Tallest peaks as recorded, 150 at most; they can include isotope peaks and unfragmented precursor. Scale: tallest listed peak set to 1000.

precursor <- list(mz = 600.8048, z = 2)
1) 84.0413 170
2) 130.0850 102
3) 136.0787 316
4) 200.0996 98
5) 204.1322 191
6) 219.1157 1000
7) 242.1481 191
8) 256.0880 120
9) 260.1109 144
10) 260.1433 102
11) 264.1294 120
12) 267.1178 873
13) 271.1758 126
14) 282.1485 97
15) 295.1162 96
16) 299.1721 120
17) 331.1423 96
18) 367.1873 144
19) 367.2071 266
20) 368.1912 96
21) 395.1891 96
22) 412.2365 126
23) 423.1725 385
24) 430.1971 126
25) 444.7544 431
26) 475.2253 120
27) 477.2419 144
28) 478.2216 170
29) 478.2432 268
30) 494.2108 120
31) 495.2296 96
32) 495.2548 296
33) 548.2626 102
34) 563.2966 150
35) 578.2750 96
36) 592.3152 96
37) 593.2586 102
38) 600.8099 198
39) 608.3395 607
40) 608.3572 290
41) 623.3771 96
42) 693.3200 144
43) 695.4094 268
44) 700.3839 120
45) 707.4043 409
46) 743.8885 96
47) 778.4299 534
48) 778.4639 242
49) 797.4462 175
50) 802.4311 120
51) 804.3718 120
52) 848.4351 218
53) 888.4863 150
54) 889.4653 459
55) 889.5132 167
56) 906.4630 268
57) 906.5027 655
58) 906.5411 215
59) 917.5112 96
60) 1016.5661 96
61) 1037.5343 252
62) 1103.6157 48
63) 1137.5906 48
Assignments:
a2	267.1178
y8	906.5027
y5	608.3395
y7	778.4299
y8-NH3	889.4653
y6	707.4043
b3	423.1725
y4	495.2548
y9	1037.5343
p^2	600.8099
y2	204.1322
y4-NH3	478.2216
y4-H2O	477.2419
b4	494.2108
QAV internal	299.1721
y1-NH3	130.0850
b2	295.1162
MQA internal	331.1423
Leading candidate: YMQAVIQYGK, confident, 99%
Formula: C55H85N13O15S; Bond coverage: 7 of 9; From protein: Peptidyl-prolyl cis-trans isomerase FKBP5 (FKBP5, Q13451); Residues: 284-293

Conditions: The sample is from Homo sapiens. Conditions of this sample: material: induced pluripotent stem cells; strain: 32R1-P32. Cleaved with trypsin. The instrument used was TripleTOF 5600.